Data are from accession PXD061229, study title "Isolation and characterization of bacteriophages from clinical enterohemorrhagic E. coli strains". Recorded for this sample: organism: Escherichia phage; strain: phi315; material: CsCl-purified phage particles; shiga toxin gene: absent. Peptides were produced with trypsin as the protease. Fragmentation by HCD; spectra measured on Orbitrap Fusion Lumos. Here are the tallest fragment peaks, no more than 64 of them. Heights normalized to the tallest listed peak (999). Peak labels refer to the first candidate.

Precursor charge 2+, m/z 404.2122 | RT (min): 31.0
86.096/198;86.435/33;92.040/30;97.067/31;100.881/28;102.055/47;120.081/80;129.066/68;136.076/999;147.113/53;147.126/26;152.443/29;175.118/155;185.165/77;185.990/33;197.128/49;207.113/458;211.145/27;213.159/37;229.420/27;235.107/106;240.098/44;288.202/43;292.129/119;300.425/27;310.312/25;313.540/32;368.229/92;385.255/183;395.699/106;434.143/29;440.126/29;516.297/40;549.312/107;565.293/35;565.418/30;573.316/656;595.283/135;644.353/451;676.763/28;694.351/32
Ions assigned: {"y1 +R": 175.12, "y2 +I": 288.20, "y3 +P": 385.26, "y4 +M": 516.30, "y5 +G": 573.32, "y6 +A": 644.35, "b2 +YA": 235.11, "b3 +G": 292.13, "y3-NH3": 368.23, "a2": 207.11, "p-NH3^2": 395.70, "int(AG)": 129.07, "int(PI)": 211.15, "imm. L/I": 86.10, "imm. Y": 136.08}
Peptide call: YAGMPIR
Match probability: 99%
PTMs: none
Molecular formula: C36H58N10O9S
Explained intensity: 77%